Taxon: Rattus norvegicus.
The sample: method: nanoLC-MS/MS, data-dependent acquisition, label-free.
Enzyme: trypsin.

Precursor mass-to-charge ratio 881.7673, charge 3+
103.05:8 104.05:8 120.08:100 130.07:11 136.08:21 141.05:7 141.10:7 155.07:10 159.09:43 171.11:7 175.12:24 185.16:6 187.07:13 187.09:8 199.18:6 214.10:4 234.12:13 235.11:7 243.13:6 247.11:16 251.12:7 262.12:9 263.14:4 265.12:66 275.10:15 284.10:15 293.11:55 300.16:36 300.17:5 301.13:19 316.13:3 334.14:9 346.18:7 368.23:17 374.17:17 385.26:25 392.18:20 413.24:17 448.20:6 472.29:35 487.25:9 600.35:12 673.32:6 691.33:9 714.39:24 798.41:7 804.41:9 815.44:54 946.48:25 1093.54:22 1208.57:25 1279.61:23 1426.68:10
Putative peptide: EYVIGELIWNFADFMTNQSPLR
Certainty: confident, 99%
Calculated mass: 2642.2839 Da
Precursor mass error: -1.5 ppm
Intensity explained: 87%
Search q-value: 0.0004
Taxon: Rattus norvegicus
Precursor neutral mass: 2642.280 Da
Order taken from the database: E1-Y2, I4-E6, I8-N10, P20-L21
Explained peaks: 120.08 F immonium | 265.12 a2+ | 293.11 b2+ | 815.44 y7+ | 159.09 W immonium | 300.16 internal-IGE | 472.29 y4+ | 1208.57 y10+ | 385.26 y3+ | 946.48 y8+ | 714.39 y6+ | 175.12 y1+ | 1279.61 y11+ | 1093.54 y9+ | 136.08 Y immonium | 392.18 b3+ | 301.13 internal-WN | 413.24 internal-IGEL | 368.23 y3-NH3+ | 374.17 b3-H2O+ | 275.10 b2-H2O+ | 234.12 internal-NF-CO | 187.07 internal-GE | 600.35 y5+ | 1426.68 y12+ | 804.41 b7+ | 487.25 b4-H2O+ | 334.14 internal-FAD | 262.12 internal-NF | 691.33 b6+ | 104.05 M immonium | 171.11 internal-IG | 798.41 y7-NH3+ | 243.13 internal-EL | 448.20 internal-WNF | 673.32 b6-H2O+ | 300.17 internal-IW | 263.14 internal-YV